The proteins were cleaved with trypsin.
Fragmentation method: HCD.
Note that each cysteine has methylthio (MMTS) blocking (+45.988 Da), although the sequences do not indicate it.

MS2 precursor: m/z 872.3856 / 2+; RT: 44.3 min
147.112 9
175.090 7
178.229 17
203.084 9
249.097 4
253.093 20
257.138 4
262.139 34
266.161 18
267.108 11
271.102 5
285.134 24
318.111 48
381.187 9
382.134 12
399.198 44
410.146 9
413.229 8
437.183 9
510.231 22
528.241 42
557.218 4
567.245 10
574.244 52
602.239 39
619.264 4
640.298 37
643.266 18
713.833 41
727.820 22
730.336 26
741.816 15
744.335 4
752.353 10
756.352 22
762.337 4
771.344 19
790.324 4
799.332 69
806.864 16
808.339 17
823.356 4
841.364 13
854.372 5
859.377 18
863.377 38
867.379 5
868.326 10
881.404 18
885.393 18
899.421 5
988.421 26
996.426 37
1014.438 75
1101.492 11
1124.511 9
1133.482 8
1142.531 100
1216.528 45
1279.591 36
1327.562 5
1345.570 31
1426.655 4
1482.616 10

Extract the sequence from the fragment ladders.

The precursor m/z of 872.3856 at charge 2+ translates to a neutral mass of 1742.757 Da.

y ladder as read from the C-terminus, with water plus a proton (19.018) as the base:
y1 147.112: +128.094 = K
y2 262.139: +115.027 = D
y3 399.198: +137.059 = H
y4 528.241: +129.043 = E
y5 643.266: +115.025 = D
y6 756.352: +113.086 = L/I
y7 885.393: +129.041 = E
y8 1014.438: +129.045 = E
y9 1142.531: +128.093 = K
y10 1279.591: +137.060 = H
y11 1426.655: +147.064 = F
Taking the last y ion from MH+ leaves 317.11 = a gap (could be M + W, in either order)

Take a proton (1.007) as the start and read the b series from the N-terminus:
b2 203.084: +202.077 = a gap (could be A + M, or D + S, or T + T, in either order)
b3 318.111: +115.027 = D
b5 602.239: +284.128 = a gap (could be F + H, in either order)
b6 730.336: +128.097 = K
b7 859.377: +129.041 = E
b8 988.421: +129.044 = E
b9 1101.492: +113.071 = L/I
b10 1216.528: +115.036 = D
b11 1345.570: +129.042 = E
MH+ less water exceeds the last b ion by 380.18, corresponding to a gap, not read here

The steps fix <202.077>DFHKEELDEHDK, where a mass stands for residues that they leave open. Leu and Ile weigh the same, so both are written L.

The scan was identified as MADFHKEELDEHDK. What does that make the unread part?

MA accounts for the 202.077 gap (calc. 202.078).
Peptide mass: 1742.757 Da (calculated).

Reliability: almost certain
Annotation: {"y9": 1142.531, "y8": 1014.438, "b13 2+": 799.332, "a5": 574.244, "b3": 318.111, "b10": 1216.528, "y3": 399.198, "y4": 528.241, "y11 2+": 713.833, "b5": 602.239, "precursor-H2O 2+": 863.377, "y8-H2O": 996.426, "y10 2+": 640.298, "y10": 1279.591, "y2": 262.139, "b11": 1345.570, "b6": 730.336, "b8": 988.421, "int FH": 285.134, "y6": 756.352, "y4-H2O": 510.231, "int HD": 253.093, "y12 2+": 771.344, "b7": 859.377, "y5": 643.266, "y7": 885.393, "int HK": 266.161, "y13 2+": 806.864, "b12 2+": 741.816, "b7-H2O": 841.364, "int DEH": 382.134, "int EH": 267.108, "b9": 1101.492, "y9-H2O": 1124.511, "b2": 203.084, "y1": 147.112, "y3-H2O": 381.187, "int FHK": 413.229, "a2": 175.090, "b11-H2O": 1327.562, "y7-H2O": 867.379, "b13-H2O 2+": 790.324, "y12-H2O 2+": 762.337, "y11": 1426.655, "int FH-CO": 257.138, "int EH-H2O": 249.097}